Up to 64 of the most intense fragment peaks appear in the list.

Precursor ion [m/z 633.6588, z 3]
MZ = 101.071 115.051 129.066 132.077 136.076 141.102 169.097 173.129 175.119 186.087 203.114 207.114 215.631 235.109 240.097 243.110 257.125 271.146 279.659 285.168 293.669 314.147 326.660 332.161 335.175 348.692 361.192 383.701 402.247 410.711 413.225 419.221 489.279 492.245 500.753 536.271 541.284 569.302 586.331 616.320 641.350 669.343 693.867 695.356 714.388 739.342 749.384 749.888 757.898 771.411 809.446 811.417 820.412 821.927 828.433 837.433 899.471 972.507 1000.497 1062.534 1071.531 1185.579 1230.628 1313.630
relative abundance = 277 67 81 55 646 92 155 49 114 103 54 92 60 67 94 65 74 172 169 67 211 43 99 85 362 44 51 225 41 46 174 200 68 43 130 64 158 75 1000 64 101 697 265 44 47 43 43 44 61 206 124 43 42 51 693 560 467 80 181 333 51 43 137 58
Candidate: RGAQQQPAYAGGQPSLNR
Reliability: very high
Modified residues: none | Theoretical neutral mass: 1897.9507 Da | Species: Burkholderia thailandensis
Assigned peaks: 101.071 [imm. Q] | 115.051 [int. GG] | 129.066 [int. GA] | 136.076 [imm. Y] | 141.102 [int. PA-CO] | 169.097 [int. PA] | 175.119 [y1] | 186.087 [int. GQ] | 207.114 [b4++] | 235.109 [int. AY] | 243.110 [int. GGQ] | 257.125 [int. QQ] | 271.146 [b5++] | 285.168 [b3] | 293.669 [y5++] | 314.147 [int. AGGQ] | 326.660 [b6-NH3++] | 332.161 [int. PAY] | 335.175 [b6++] | 348.692 [y6-H2O++] | 383.701 [b7++] | 402.247 [y3] | 410.711 [b8-NH3++] | 413.225 [b4] | 419.221 [b8++] | 489.279 [y4] | 500.753 [b9++] | 536.271 [b10++] | 541.284 [b5] | 569.302 [y5-NH3] | 586.331 [y5] | 641.350 [a6] | 669.343 [b6] | 714.388 [y6] | 771.411 [y7] | 820.412 [b8-NH3] | 828.433 [y8] | 837.433 [b8] | 899.471 [y9] | 972.507 [a9] | 1000.497 [b9] | 1062.534 [y10] | 1071.531 [b10] | 1185.579 [b12] | 1230.628 [y12] | 1313.630 [b13]

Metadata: The study covers Homo sapiens and Burkholderia thailandensis. Sample details: extract: total lysate (input); fraction: gel band 9. The protease used was trypsin. MS used: Q Exactive.